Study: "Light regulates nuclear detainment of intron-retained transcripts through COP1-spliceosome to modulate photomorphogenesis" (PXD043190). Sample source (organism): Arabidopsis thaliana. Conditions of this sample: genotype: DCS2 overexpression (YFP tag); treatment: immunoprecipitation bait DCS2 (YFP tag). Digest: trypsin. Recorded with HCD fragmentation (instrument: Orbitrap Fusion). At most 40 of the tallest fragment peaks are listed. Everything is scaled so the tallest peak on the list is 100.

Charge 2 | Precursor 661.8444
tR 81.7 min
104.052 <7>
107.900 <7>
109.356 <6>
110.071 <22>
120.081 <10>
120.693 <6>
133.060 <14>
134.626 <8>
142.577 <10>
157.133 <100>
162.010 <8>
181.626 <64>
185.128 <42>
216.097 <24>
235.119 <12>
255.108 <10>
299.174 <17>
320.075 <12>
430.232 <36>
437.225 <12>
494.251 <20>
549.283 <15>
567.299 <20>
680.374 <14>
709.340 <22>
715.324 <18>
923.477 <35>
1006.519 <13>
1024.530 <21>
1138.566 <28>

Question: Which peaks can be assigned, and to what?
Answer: {"133.060": "y1", "430.232": "y4", "567.299": "y5", "680.374": "y6", "923.477": "y8", "1024.530": "y9", "1138.566": "y10", "185.128": "b2", "299.174": "b3", "549.283": "y5-18", "1006.519": "y9-18", "157.133": "a2", "216.097": "internal NT", "235.119": "internal HP", "494.251": "internal GWLH", "110.071": "Imm-H"}

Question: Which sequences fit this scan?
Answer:
* AINTGWLHPSIN | high, 99%

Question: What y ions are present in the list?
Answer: y1, y4, y5, y6, y8, y9 and y10.

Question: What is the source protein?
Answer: 3-oxoacyl-[acyl-carrier-protein] synthase I, chloroplastic (KAS1, P52410), residues 416 to 427 (other genes whose proteins hold it: 1).

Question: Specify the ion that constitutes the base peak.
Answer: m/z 157.133 is a2: the first 2 residues (AI), charge 1+, minus CO.

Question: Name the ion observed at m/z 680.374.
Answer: At m/z 680.374 the ion is y6, which denotes the last 6 residues (LHPSIN), charge 1+.